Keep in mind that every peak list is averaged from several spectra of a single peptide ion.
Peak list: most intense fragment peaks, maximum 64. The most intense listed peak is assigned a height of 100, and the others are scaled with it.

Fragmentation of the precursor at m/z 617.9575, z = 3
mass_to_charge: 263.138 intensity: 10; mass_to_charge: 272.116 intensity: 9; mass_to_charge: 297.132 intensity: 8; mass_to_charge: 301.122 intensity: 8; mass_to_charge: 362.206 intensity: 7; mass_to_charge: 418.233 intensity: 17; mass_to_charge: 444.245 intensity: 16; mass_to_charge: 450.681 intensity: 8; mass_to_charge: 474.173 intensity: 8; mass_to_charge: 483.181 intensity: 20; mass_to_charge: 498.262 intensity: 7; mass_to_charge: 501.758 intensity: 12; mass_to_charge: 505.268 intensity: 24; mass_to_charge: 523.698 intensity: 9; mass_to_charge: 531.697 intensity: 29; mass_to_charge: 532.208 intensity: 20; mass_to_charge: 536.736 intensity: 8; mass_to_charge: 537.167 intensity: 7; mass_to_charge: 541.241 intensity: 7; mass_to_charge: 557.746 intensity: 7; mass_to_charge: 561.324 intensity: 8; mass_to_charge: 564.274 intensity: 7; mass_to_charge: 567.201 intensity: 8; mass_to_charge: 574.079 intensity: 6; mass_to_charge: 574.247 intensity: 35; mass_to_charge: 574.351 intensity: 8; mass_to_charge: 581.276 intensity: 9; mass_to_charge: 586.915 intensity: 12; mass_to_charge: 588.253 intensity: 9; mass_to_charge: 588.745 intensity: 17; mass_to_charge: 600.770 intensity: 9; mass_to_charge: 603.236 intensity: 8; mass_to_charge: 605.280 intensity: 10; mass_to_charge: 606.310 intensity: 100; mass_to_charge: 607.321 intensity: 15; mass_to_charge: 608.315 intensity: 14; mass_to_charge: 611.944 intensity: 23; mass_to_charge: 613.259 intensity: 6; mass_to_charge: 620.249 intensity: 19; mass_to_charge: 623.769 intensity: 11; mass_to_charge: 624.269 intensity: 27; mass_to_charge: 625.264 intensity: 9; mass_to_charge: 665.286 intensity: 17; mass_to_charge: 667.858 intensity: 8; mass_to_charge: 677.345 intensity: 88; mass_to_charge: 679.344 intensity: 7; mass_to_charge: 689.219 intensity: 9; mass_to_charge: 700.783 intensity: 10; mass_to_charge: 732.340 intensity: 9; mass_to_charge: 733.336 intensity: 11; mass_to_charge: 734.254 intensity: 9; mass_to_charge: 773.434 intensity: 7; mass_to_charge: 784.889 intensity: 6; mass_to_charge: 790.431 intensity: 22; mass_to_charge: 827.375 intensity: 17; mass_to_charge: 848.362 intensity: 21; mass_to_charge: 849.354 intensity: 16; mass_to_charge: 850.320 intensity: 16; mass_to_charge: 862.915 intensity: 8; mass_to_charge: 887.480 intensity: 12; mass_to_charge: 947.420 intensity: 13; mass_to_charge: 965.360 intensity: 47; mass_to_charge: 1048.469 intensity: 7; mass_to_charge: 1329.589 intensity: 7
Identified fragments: y4 418.233, y9^2 444.245, b9-H2O^2 474.173, b9^2 483.181, y10^2 501.758, y5 505.268, b10^2 531.697, b10^2 M+1 532.208, b11^2 588.253, y6 606.310, y6 M+1 607.321, p-H2O^3 611.944, b12^2 623.769, b13-H2O^2 665.286, y7 677.345, y8 790.431, b8 850.320, y9 887.480, b9 965.360, b13-H2O 1329.589
Candidate: SSSHHNAEDPLATSVSGR - highly likely, 90%
Elemental formula: C74H118N26O30 | Backbone bonds with an ion: 7 of 17 | Stretches of unproven order: S1-E8, V15-R18

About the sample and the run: The sample was prepared from Zea mays. Method used for fragmentation: CID.